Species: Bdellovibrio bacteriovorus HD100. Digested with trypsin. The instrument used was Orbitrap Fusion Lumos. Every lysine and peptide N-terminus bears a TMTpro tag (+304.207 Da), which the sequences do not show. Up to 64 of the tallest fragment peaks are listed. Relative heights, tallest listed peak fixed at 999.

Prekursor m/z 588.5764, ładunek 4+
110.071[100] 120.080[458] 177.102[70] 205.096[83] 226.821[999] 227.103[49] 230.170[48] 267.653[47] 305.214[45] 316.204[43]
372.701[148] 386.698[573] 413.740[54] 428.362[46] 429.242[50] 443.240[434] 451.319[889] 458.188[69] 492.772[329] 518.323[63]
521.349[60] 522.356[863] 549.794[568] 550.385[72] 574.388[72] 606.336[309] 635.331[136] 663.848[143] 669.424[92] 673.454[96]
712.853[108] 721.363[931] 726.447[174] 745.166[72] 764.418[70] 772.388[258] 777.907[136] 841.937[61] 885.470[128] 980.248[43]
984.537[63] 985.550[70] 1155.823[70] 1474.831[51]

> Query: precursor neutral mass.
Computed: 2350.276 Da. Method: (m/z − 1.00728) × 4.

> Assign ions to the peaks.
| m/z | ion |
|---|---|
| 110.071 | imm H |
| 120.080 | imm F |
| 177.102 | internal GF-CO |
| 205.096 | internal GF |
| 305.214 | tag ion |
| 386.698 | b4^2 |
| 443.240 | b5^2 |
| 451.319 | y1 |
| 458.188 | internal NIDD |
| 492.772 | b6^2 |
| 522.356 | y2 |
| 549.794 | b7^2 |
| 606.336 | b8^2 |
| 635.331 | b3 |
| 663.848 | b9^2 |
| 669.424 | y3 |
| 712.853 | b10-NH3^2 |
| 721.363 | b10^2 |
| 726.447 | y4 |
| 772.388 | b4 |
| 777.907 | b11^2 |
| 841.937 | b13^2 |
| 885.470 | b5 |
| 984.537 | b6 |

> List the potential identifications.
SENHIVNIDDLAGFAK (prob. 99%)